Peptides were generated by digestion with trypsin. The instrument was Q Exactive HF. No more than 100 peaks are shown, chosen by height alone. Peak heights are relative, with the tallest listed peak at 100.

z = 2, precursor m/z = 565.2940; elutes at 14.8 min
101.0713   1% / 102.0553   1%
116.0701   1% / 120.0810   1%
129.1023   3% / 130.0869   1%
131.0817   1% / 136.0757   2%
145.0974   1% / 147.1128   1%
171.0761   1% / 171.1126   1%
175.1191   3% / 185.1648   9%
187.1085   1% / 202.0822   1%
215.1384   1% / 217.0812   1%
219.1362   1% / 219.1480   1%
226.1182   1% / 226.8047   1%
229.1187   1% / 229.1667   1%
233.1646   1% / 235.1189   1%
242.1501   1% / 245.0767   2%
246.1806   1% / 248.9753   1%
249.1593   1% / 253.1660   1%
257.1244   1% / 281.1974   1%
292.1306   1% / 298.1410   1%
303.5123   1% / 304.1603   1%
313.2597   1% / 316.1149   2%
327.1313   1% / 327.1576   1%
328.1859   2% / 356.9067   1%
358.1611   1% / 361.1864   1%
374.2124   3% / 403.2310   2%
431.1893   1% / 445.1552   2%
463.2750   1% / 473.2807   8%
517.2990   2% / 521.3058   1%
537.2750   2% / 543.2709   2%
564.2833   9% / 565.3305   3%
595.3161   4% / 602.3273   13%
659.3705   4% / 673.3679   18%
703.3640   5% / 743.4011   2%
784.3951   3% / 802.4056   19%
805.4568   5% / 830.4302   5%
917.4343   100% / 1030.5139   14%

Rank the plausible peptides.
VLDEAEVAAGR - very strong, 99%

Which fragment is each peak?
102.06 Imm-E, 171.11 VA internal, 175.12 y_1, 185.16 a_2, 217.08 DE-CO internal, 229.12 LD internal, 242.15 VAA internal, 245.08 DE internal, 316.11 DEA internal, 328.19 b_3, 358.16 LDE internal, 374.21 y_4, 445.16 DEAE internal, 473.28 y_5, 602.33 y_6, 673.37 y_7, 784.40 y_8-H2O, 802.41 y_8, 917.43 y_9, 1030.51 y_10

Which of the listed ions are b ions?
b3.

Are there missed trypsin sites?
Zero missed sites.

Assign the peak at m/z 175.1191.
The signal at m/z 175.1191 corresponds to y_1, namely the last residue (R), charge 1+.

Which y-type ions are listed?
y1, y4, y5, y6, y7, y8, y9 and y10.